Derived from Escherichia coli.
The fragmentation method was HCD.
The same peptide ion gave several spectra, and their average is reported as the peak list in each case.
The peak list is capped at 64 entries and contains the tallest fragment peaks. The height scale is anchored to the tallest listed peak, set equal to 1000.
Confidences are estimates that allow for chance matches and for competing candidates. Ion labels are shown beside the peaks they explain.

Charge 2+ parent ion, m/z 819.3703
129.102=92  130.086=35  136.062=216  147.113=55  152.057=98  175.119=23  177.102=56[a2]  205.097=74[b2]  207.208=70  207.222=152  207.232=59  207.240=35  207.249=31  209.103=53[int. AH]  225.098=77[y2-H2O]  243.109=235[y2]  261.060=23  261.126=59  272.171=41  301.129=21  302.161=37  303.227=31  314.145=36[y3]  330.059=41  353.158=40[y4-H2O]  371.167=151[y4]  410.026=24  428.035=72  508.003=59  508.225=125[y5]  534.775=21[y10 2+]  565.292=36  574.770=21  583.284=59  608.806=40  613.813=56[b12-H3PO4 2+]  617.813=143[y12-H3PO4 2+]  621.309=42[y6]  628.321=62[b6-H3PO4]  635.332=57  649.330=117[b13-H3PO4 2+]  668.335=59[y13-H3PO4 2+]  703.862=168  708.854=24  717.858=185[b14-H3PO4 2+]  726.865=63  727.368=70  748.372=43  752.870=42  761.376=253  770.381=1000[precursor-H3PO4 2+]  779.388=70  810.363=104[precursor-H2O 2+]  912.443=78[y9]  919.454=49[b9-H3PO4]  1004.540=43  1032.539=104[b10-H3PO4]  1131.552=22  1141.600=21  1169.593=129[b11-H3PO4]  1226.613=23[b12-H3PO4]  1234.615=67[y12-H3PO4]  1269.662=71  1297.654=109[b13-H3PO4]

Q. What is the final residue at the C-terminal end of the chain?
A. Serine, symbol S.

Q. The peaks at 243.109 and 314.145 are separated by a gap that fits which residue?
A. Difference 71.036, in line with alanine (A) (residue mass 71.037).

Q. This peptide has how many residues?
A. Peptide length = 15 residues.

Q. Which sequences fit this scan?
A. {"GFTPS[Phospho]RPGHLHGAHS": "95%"}

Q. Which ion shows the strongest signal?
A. m/z 770.381 = precursor-H3PO4 2+; the whole peptide after loss of phosphoric acid.